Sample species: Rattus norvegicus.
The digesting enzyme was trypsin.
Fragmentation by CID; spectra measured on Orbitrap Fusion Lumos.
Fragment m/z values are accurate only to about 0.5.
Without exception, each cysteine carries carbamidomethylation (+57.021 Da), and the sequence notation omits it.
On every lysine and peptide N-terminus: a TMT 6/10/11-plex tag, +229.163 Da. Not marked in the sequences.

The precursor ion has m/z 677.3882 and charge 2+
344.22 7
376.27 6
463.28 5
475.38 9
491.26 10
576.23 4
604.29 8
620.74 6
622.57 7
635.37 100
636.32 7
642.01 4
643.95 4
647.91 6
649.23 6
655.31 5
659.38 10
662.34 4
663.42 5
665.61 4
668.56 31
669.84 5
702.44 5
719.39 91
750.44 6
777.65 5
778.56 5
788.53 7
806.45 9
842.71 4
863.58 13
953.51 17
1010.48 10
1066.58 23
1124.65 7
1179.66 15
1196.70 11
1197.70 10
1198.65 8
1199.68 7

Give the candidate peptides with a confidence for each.
* NFIDSFLIR (confidence 99%)

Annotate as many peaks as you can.
635.37 is y5, 750.44 is y6, 863.58 is y7, 1010.48 is y8, 344.22 is b1, 491.26 is b2, 604.29 is b3, 719.39 is b4, 806.45 is b5, 953.51 is b6, 1066.58 is b7, 1179.66 is b8, 702.44 is b4-17, 788.53 is b5-18, 463.28 is a2, 668.56 is p-18(2+), 636.32 is y5 13C

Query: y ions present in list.
y5, y6, y7 and y8.